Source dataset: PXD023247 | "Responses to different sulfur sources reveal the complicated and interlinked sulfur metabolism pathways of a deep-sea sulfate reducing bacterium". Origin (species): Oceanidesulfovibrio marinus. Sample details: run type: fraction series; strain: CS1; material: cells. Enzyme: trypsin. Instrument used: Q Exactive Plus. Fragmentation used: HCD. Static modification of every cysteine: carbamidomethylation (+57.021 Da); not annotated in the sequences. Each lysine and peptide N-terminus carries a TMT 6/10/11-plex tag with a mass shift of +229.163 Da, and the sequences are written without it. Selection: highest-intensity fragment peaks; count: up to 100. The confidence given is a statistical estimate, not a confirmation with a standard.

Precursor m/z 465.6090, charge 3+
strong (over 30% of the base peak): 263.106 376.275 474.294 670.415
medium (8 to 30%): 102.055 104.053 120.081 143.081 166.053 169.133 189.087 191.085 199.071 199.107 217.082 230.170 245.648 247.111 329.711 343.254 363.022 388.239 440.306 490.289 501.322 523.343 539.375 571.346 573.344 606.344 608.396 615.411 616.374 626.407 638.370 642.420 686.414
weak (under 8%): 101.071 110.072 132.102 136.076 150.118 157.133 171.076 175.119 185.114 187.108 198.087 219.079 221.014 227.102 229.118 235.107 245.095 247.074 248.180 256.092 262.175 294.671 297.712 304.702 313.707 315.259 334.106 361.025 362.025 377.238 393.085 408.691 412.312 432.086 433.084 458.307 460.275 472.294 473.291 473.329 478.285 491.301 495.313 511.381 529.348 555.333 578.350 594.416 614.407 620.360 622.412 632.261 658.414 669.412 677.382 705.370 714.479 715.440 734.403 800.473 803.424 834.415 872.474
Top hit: PLVSMDFK (99%)
Chemical formula: C59[13C]8H109N11[15N]2O16S; Precursor mass error: +0.5 ppm; Cleavages seen: 6 of 7; Species: Oceanidesulfovibrio marinus
Annotated peaks:
mz,ion
376.275,y1
523.343,y2
262.175,y2^2
638.370,y3
440.306,b2
539.375,b3
626.407,b4
872.474,b6
620.360,y3-H2O
608.396,b4-H2O
412.312,a2
511.381,a3
334.106,int. SMD
104.053,imm. M
120.081,imm. F
230.170,intact tag